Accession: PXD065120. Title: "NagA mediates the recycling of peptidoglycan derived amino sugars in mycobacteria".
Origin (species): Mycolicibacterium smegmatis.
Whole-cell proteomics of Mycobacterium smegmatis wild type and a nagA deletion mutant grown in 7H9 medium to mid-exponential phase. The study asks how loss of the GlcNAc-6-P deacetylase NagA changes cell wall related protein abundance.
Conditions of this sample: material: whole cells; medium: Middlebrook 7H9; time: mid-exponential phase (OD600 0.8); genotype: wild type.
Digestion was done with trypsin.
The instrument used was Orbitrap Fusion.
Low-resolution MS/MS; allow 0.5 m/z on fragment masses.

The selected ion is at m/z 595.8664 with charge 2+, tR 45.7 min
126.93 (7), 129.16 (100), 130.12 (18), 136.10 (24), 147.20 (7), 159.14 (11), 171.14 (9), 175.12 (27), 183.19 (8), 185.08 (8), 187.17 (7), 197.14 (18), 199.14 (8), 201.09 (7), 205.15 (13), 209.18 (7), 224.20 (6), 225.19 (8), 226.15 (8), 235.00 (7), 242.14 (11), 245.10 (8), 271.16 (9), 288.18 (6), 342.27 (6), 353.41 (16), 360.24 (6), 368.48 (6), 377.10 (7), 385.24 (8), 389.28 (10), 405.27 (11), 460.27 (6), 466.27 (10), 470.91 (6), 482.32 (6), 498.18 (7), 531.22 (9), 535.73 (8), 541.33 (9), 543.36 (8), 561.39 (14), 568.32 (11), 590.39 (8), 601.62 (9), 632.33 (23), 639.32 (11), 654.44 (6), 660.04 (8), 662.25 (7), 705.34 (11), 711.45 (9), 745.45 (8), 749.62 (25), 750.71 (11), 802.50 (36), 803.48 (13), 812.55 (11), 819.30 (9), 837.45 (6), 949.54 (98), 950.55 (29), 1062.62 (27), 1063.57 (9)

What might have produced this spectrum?
KIFGLATATIR
Probability: 0.99

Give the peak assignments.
{"y1 +R": 175.12, "y2 +I": 288.18, "y4 +AT": 460.27, "y5 +T": 561.39, "y6 +A": 632.33, "y7 +L": 745.45, "y8 +G": 802.50, "y9 +F": 949.54, "y10 +I": 1062.62, "b2 +KI": 242.14, "y2-NH3": 271.16, "y5-H2O": 543.36, "b2-H2O": 224.20, "b2-NH3": 225.19, "b5-H2O": 541.33, "y3 or b3": 389.28, "y8 iso1": 803.48, "y9 iso1": 950.55, "y10 iso1": 1063.57}

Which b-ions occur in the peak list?
b2.

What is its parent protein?
MaoC-like dehydratase (MSMEI_6572, I7FVN2), residues 330 to 340.